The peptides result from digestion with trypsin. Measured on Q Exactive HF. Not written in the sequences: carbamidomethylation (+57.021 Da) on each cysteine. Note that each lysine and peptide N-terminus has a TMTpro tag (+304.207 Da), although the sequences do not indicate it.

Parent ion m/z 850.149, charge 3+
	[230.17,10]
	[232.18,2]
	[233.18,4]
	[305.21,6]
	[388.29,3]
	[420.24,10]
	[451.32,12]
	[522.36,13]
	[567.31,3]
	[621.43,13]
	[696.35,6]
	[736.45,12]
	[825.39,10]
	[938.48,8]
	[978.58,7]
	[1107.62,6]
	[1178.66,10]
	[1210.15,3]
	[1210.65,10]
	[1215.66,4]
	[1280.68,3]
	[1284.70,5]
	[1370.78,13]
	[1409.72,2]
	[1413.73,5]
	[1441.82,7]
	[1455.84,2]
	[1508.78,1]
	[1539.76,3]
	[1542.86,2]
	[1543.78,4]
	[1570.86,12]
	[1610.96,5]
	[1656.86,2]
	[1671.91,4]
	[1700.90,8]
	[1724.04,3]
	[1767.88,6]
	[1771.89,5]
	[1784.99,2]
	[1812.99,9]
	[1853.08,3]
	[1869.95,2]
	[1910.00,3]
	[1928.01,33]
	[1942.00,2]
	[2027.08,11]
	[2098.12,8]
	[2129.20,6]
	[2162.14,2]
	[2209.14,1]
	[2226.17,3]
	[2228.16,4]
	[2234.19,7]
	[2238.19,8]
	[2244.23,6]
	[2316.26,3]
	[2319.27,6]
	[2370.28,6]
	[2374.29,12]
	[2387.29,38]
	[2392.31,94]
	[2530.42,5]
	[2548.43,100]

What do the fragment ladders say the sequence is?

The neutral mass of the precursor (m/z 850.149, 3+) is 2547.425 Da.

y ions in order from the C-terminus, measured from water plus a proton (19.018):
y1 451.32: +432.30 = K(+304.21)
y2 522.36: +71.04 = A
y3 621.43: +99.07 = V
y4 736.45: +115.02 = D
y6 978.58: +242.13 = perhaps E + L/I (order unknown)
y7 1107.62: +129.04 = E
y8 1178.66: +71.04 = A
y9 1610.96: +432.30 = K(+304.21)
y10 1724.04: +113.08 = L/I
y11 1853.08: +129.04 = E
y13 2129.20: +276.12 = perhaps E + F (order unknown)
The gap from the last y ion to the whole peptide (MH+) is 419.23, which corresponds to D with the terminal +304.21

The b series is read from the N-terminus and starts from a proton (1.007):
b1 420.24: +419.23 = D with the terminal +304.21
b2 567.31: +147.07 = F
b3 696.35: +129.04 = E
b4 825.39: +129.04 = E
b5 938.48: +113.09 = L/I
b6 1370.78: +432.30 = K(+304.21)
b7 1441.82: +71.04 = A
b8 1570.86: +129.04 = E
b10 1812.99: +242.13 = perhaps E + L/I (order unknown)
b11 1928.01: +115.02 = D
b12 2027.08: +99.07 = V
b13 2098.12: +71.04 = A
Remaining mass between the last b ion and MH+ - H2O: 432.30 = K(+304.21)

Sequence with mass gaps: DFEELKAE[242.13]DVAK. Any L could be I.

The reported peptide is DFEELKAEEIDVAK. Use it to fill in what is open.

242.13 = EI (calculated 242.127)
Whole peptide: calculated 2547.425 Da, measured 2547.425.

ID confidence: firm, 99%
Peak assignments: 2548.43 is parent, 1928.01 is b11, 522.36 is y2, 621.43 is y3, 1370.78 is b6, 451.32 is y1, 1570.86 is b8, 736.45 is y4, 2027.08 is b12, 1178.66 is y8, 420.24 is b1, 825.39 is b4, 1812.99 is b10, 2098.12 is b13, 938.48 is b5, 978.58 is y6, 1441.82 is b7, 2129.20 is y13, 696.35 is b3, 1107.62 is y7, 305.21 is cleaved tag, 1610.96 is y9, 1853.08 is y11, 1724.04 is y10, 1910.00 is b11-H2O, 567.31 is b2, 1542.86 is a8, 1784.99 is a10